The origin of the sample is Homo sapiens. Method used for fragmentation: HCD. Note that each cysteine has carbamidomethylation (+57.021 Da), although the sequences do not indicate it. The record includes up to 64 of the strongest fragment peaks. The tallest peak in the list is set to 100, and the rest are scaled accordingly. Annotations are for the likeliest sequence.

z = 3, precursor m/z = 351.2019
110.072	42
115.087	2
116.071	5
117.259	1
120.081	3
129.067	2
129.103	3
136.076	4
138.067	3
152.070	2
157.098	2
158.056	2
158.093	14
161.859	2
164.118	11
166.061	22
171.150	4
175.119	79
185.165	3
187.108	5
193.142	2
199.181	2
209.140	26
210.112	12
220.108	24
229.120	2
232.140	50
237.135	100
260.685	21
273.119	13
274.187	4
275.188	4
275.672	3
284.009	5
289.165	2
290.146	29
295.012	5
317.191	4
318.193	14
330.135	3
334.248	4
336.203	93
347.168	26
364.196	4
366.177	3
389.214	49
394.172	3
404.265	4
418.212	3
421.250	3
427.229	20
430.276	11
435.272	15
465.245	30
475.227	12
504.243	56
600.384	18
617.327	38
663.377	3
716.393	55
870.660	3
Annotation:
110.07  immonium H
158.09  y1-NH3
171.15  a2
175.12  y1
209.14  internal-VH-CO
229.12  internal-ID
237.14  internal-VH
273.12  y2-NH3
290.15  y2
318.19  b3-H2O
336.20  b3
389.21  y3
427.23  y7²⁺
435.27  b4
465.25  internal-HVID
504.24  y4
617.33  y5
663.38  b6
716.39  y6
Proposed sequence: VVHVIDVDR
Estimated confidence: 0.99
Next best: -
PTMs: none
Chemical formula: C46H78N14O14
Matched intensity: 69%
Cleavages seen: 7 of 8
Protein: Aquaporin-4 (AQP4, P55087)
Organism: Homo sapiens
Precursor neutral mass: 1050.584 Da
Order not fixed by the main ion series: none